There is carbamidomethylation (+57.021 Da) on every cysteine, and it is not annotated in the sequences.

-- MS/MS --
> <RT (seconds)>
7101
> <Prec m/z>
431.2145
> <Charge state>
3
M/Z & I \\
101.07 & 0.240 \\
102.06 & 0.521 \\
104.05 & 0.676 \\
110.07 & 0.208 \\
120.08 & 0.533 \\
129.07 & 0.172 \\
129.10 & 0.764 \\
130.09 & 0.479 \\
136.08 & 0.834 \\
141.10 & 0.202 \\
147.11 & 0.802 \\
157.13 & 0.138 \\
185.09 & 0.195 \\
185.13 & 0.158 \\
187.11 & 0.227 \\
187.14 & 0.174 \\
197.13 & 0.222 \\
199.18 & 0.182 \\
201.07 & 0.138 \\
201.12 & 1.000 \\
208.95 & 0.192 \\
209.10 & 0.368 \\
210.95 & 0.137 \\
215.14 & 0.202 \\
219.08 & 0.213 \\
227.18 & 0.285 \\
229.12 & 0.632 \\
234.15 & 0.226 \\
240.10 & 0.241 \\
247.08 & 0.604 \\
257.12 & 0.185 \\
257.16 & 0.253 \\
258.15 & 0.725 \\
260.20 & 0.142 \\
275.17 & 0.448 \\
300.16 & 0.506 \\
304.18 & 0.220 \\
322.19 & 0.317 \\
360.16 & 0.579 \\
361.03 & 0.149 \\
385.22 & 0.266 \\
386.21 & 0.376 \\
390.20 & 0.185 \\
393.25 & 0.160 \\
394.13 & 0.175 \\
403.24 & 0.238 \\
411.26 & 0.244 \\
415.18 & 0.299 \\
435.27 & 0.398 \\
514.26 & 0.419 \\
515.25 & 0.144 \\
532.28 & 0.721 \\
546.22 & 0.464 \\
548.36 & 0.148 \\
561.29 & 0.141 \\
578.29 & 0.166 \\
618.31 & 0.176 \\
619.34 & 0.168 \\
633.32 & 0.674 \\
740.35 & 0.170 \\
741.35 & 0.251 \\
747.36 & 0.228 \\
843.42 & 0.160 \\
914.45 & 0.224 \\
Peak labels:
y_1: 147.11
y_2: 275.17
y_3: 403.24
y_4: 532.28
y_5: 633.32
b_2: 247.08
b_3: 360.16
b_5: 546.22
y_1-H2O: 129.10
y_1-NH3: 130.09
y_2-H2O: 257.16
y_2-NH3: 258.15
y_3-H2O: 385.22
y_3-NH3: 386.21
y_4-H2O: 514.26
y_7-H2O: 843.42
a_2: 219.08
int DLA: 300.16
int DLAD: 415.18
Q immonium: 101.07
E immonium: 102.06
M immonium: 104.05
Suggested sequence: MDLADLTEQQK (prob. 99%)
PTMs: none; Molecular formula: C53H90N14O21S; Theoretical neutral mass: 1290.6126 Da; Explained intensity: 49%; Protein match: Mitochondrial ribosome-associated GTPase 1 (MTG1, Q9BT17); Neutral mass: 1290.622 Da; Order not fixed by the main ion series: M1-D2, A4-D5

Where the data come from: organism=Homo sapiens. Recorded for this sample: material: colorectal tissue, microdissected cells (FFPE); clinical group: adenoma. Digestion was done with trypsin. Fragmented using HCD.